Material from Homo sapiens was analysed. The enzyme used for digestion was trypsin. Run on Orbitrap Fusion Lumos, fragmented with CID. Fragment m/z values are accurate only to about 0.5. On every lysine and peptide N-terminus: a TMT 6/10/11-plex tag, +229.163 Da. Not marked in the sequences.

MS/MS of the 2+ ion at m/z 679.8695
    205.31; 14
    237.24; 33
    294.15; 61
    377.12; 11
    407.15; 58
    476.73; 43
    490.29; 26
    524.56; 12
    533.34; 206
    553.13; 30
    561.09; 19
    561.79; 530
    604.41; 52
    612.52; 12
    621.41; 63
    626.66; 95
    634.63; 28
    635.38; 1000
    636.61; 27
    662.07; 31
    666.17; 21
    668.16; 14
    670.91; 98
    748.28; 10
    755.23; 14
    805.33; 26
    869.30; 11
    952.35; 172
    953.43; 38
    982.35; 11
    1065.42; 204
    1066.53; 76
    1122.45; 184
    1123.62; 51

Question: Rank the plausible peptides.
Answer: FLNSGGFIGFA - very strong

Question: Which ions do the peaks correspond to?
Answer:
237.24 y2
294.15 y3
407.15 y4
490.29 b2
604.41 b3
748.28 b5
805.33 b6
952.35 b7
1065.42 b8
1122.45 b9
670.91 prec-H2O^2
953.43 b7 iso1
1066.53 b8 iso1
1123.62 b9 iso1

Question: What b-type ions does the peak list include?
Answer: b2, b3, b5, b6, b7, b8 and b9.

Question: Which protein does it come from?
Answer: Multifunctional procollagen lysine hydroxylase and glycosyltransferase LH3 (PLOD3, O60568), residues 163 to 173.

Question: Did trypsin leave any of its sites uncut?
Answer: No, none.

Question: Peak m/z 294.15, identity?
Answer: The m/z 294.15 peak is y3, meaning the last 3 residues (GFA), charge 1+.